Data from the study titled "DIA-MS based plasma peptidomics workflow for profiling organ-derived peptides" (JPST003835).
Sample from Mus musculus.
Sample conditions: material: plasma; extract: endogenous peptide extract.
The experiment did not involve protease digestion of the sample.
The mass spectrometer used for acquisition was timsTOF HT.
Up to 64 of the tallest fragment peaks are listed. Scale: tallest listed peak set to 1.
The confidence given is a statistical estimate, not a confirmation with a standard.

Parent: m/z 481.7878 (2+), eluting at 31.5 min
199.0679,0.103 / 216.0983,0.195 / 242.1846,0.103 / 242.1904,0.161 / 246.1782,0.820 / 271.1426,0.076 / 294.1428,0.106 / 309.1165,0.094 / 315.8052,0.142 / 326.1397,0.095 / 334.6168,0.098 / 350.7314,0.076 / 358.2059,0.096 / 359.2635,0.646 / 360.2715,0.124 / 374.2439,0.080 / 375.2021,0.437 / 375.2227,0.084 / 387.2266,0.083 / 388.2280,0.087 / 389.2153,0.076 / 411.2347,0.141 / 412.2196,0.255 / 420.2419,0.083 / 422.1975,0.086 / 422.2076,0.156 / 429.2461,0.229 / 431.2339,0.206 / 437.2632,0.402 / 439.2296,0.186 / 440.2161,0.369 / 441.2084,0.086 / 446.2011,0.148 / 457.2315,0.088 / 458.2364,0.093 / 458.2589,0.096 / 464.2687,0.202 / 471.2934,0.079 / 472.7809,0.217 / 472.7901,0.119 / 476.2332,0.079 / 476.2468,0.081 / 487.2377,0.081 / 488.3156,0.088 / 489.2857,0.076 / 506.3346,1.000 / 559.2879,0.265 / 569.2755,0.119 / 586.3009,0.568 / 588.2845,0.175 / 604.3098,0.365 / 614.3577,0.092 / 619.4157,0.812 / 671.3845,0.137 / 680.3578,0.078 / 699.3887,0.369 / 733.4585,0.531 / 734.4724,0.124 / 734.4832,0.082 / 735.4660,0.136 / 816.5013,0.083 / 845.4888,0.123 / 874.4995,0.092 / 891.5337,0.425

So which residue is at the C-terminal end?
Valine, symbol V.

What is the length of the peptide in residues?
Number of residues: 9.

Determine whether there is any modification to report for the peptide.
Negative.

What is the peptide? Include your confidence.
{"AGTNLFIKV": 0.99}

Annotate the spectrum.
216.0983 → internal-TN
242.1846 → internal-IK
246.1782 → y2
326.1397 → b4-H2O
359.2635 → y3
374.2439 → internal-LFI
375.2021 → internal-NLF
429.2461 → a5
437.2632 → y8-H2O++
439.2296 → b5-H2O
440.2161 → b5-NH3
457.2315 → b5
472.7809 → precursor-H2O++
476.2468 → internal-TNLF
506.3346 → y4
586.3009 → b6-H2O
604.3098 → b6
619.4157 → y5
699.3887 → b7-H2O
733.4585 → y6
816.5013 → y7-H2O
845.4888 → b8
874.4995 → y8-NH3
891.5337 → y8

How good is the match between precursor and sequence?
The expected m/z is 481.7871, making the error +1.4 ppm.